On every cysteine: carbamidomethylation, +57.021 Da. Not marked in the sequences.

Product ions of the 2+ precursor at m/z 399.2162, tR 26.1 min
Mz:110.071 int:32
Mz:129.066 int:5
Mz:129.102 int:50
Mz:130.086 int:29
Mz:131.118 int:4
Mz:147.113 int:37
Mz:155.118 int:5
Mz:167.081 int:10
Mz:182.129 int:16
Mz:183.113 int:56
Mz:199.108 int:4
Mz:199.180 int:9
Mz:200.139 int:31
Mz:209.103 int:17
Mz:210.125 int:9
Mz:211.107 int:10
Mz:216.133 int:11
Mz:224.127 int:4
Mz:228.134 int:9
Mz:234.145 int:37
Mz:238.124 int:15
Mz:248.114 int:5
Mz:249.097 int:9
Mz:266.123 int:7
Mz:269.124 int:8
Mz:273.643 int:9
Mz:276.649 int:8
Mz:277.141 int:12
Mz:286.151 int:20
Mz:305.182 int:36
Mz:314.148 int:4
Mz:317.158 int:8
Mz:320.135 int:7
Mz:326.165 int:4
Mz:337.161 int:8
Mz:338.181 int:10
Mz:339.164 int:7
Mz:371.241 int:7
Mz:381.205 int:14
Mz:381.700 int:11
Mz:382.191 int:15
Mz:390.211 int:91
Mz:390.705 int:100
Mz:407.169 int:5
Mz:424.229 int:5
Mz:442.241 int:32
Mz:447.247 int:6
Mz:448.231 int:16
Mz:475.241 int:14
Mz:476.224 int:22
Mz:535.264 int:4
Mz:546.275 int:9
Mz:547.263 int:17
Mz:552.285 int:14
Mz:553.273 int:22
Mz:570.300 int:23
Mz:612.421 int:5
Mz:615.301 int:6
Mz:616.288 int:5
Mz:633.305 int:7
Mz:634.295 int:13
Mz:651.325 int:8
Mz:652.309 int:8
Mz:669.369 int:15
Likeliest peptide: QVQTGHK
Probability: 0.60
Fragment annotation:
ion	m/z
precursor-NH3 2+	390.705
precursor-H2O 2+	390.211
y1-H2O	129.102
y1	147.113
H immonium	110.071
y4	442.241
a2	200.139
y1-NH3	130.086
y5	570.300
y5-NH3	553.273
y6	669.369
y5-H2O	552.285
b6-NH3	634.295
y5-NH3 2+	277.141
b2-NH3	211.107
b3-H2O	338.181
b2-H2O	210.125
b2	228.134
y5-H2O 2+	276.649
b6-H2O 2+	317.158
b6	651.325
b6-H2O	633.305
b3-NH3	339.164
y4-H2O	424.229
b6 2+	326.165

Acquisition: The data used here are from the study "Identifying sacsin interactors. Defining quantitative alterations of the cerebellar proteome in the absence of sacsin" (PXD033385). Species in the dataset: Homo sapiens and Mus musculus. Sample conditions: strain: C57BL/6; material: cerebellum; genotype: wild type; extract: whole tissue lysate (8 M urea); method: Orbitrap Exploris 480. The peptides come from proteins digested with trypsin. Fragmentation method: HCD.